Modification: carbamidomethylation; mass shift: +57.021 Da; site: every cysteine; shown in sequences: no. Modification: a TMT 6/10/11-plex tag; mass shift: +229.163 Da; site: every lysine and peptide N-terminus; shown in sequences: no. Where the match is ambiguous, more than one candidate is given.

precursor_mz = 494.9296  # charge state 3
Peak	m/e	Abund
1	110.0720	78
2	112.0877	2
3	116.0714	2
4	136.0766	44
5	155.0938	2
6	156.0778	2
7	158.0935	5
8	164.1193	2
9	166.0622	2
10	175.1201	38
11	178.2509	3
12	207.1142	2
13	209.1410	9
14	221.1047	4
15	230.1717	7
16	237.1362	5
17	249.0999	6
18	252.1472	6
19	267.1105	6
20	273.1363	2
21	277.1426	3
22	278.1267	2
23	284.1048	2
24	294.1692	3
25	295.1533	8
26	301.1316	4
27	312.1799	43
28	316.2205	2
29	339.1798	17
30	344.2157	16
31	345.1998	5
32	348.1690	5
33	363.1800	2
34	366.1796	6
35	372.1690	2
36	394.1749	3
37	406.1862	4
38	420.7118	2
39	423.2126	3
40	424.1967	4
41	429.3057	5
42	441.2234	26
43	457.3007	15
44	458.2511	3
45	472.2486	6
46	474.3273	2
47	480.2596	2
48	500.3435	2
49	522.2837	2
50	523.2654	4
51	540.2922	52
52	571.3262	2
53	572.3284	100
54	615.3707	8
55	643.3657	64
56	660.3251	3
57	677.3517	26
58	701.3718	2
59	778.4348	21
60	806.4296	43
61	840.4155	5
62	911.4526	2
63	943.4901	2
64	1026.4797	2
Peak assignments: 175.1201: y1, 312.1799: y2, 441.2234: y3, 540.2922: y4, 677.3517: y5, 339.1798: y5²⁺, 840.4155: y6, 420.7118: y6²⁺, 911.4526: y7, 1026.4797: y8, 344.2157: b1, 457.3007: b2, 572.3284: b3, 643.3657: b4, 806.4296: b5, 943.4901: b6, 472.2486: b6²⁺, 158.0935: y1-NH3, 294.1692: y2-H2O, 295.1533: y2-NH3, 423.2126: y3-H2O, 424.1967: y3-NH3, 522.2837: y4-H2O, 523.2654: y4-NH3, 660.3251: y5-NH3, 316.2205: a1, 429.3057: a2, 615.3707: a4, 778.4348: a5, 209.1410: internal-HV-CO, 237.1362: internal-HV, 249.0999: internal-EH-H2O, 267.1105: internal-EH, 273.1363: internal-YH-CO, 301.1316: internal-YH, 348.1690: internal-HVE-H2O, 366.1796: internal-HVE, 372.1690: internal-AYH, 110.0720: immonium H, 112.0877: immonium R-NH3, 136.0766: immonium Y, 230.1717: cleaved tag
Putative peptide: NLDAYHVEHR, 99%
PTMs: only the fixed ones
Molecular formula: C62[13C]4H100N19[15N]O19
Monoisotopic mass: 1481.7578 Da
Precursor mass error: +6.2 ppm
Bonds covered: 9 of 9
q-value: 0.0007
Organism: Desulfitobacterium hafniense
Neutral mass: 1481.767 Da

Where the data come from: The sample was prepared from Desulfitobacterium hafniense DCB-2. Protein cleavage by trypsin. MS2 spectra: HCD, acquired on Orbitrap Fusion Lumos.